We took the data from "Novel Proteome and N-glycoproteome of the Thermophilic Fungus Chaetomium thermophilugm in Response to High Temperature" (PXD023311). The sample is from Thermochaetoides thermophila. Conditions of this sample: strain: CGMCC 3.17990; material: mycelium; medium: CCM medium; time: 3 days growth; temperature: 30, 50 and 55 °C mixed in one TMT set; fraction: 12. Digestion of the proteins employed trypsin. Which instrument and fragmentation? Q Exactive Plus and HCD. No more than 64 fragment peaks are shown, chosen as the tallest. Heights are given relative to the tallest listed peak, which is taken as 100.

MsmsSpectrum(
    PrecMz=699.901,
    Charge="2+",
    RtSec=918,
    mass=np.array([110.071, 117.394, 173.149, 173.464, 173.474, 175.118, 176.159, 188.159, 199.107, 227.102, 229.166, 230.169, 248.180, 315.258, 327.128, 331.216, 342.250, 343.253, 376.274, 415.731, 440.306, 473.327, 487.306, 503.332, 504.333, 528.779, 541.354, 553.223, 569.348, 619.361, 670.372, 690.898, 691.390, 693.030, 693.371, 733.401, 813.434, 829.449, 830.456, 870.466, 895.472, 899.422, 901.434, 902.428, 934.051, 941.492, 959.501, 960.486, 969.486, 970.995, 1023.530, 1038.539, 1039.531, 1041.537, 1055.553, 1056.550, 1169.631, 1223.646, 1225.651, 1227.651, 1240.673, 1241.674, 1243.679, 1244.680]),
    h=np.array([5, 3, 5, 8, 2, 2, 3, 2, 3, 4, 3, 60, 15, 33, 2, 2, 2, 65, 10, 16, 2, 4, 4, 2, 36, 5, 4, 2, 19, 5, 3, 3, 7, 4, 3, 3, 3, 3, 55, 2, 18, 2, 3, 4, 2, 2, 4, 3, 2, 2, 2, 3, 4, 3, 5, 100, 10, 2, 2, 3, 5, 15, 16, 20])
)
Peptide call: [TMT6plex]-LPEPNDQK[TMT6plex]
ID confidence: very strong, 99%
Mods: a TMT 6/10/11-plex tag on the N-terminus and a TMT 6/10/11-plex tag on K8; Elemental formula: C56[13C]8H105N13[15N]2O19; Calculated mass: 1397.7920 Da; Explained intensity: 74%; From protein: THO complex subunit 2 (CTHT_0037990, G0S891); Position in protein: 606-613; Organism: Chaetomium thermophilum; Precursor neutral mass: 1397.787 Da; Residues the ladder does not order: none
Annotated peaks:
ion	m/z
y7	1056.550
b1	343.253
intact tag	230.169
y5	830.456
y2	504.333
a1	315.258
b3	569.348
b6	895.472
y5^2+	415.731
y1	376.274
parent-NH3^2+	691.390
y3	619.361
y7^2+	528.779
y6	959.501
y7-NH3	1039.531
y2-NH3	487.306
a3	541.354
internal PE	227.102
y4	733.401
parent-H2O^2+	690.898
internal PE-CO	199.107
y7-H2O	1038.539
y5-NH3	813.434
internal PEPND	553.223
b2	440.306
b7	1023.530
y6-H2O	941.492
internal PND	327.128